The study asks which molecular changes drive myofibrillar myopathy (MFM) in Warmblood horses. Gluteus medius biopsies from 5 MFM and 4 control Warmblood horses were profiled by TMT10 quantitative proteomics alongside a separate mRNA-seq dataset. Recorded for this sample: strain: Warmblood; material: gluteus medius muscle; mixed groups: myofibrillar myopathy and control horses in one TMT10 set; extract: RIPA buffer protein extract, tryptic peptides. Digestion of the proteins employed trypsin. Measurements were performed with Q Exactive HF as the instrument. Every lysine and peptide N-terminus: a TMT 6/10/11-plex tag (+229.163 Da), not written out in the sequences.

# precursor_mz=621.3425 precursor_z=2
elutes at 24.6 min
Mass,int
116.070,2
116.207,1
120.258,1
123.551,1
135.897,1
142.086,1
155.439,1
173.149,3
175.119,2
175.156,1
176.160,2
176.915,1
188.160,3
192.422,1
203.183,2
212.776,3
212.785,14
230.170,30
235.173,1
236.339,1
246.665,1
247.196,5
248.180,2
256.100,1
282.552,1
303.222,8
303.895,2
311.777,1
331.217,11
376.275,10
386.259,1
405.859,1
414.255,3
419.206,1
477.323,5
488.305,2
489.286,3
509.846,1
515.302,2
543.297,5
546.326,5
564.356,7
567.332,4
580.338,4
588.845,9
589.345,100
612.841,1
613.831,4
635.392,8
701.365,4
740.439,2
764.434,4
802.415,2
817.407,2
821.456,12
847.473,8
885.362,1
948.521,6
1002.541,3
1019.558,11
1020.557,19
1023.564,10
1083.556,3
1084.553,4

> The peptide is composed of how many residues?
A total of 7 residues.

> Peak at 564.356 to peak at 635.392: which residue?
Subtraction gives 71.036, which matches the residue mass of alanine (A) (71.037).

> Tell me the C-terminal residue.
K (lysine).

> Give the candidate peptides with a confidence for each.
TM[Oxidation]EASTK 99%

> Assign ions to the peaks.
589.345 is p-CH4SO++, 230.170 is tag ion, 331.217 is b1, 376.275 is y1, 303.222 is a1, 635.392 is y4, 847.473 is y6-CH4SO, 564.356 is y3, 477.323 is y2, 543.297 is b3-CH4SO, 764.434 is y5, 701.365 is b5-CH4SO, 414.255 is b2-CH4SO, 802.415 is b6-CH4SO

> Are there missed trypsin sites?
Missed cleavages: none.

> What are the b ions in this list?
b1.

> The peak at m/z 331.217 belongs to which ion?
m/z 331.217 is assigned as b1, that is, the first residue (T), charge 1+.

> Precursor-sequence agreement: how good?
theoretical_mz=621.3442; error=-2.8 ppm.